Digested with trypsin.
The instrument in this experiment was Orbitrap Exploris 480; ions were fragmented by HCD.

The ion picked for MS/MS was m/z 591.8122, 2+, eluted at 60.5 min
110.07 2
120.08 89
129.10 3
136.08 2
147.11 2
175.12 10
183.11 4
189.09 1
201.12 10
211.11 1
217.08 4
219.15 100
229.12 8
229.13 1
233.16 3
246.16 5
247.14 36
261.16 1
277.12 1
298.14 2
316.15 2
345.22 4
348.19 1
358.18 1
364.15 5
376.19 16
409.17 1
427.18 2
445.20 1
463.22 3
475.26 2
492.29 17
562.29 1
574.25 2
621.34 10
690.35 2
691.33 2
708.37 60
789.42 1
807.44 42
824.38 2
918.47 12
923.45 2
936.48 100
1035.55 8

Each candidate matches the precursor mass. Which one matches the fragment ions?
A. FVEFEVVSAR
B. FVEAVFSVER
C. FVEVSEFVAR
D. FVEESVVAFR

C - FVEVSEFVAR. The matched b and y ions number 7 for A, 6 for B, 13 for C and 8 for D.

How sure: very strong
Assignments: [(120.08, "imm. F"), (175.12, "y(1)+"), (189.09, "int. SE-CO"), (201.12, "int. VE-CO"), (211.11, "int. VE-H2O"), (217.08, "int. SE"), (219.15, "a(2)+"), (229.12, "int. VE"), (229.13, "b(2)-H2O+"), (246.16, "y(2)+"), (247.14, "b(2)+"), (277.12, "int. EF"), (298.14, "int. EVS-H2O"), (316.15, "int. EVS"), (345.22, "y(3)+"), (348.19, "a(3)+"), (358.18, "b(3)-H2O+"), (364.15, "int. SEF"), (376.19, "b(3)+"), (463.22, "int. VSEF"), (492.29, "y(4)+"), (562.29, "b(5)+"), (621.34, "y(5)+"), (690.35, "y(6)-H2O+"), (691.33, "b(6)+"), (708.37, "y(6)+"), (789.42, "y(7)-H2O+"), (807.44, "y(7)+"), (918.47, "y(8)-H2O+"), (936.48, "y(8)+"), (1035.55, "y(9)+")]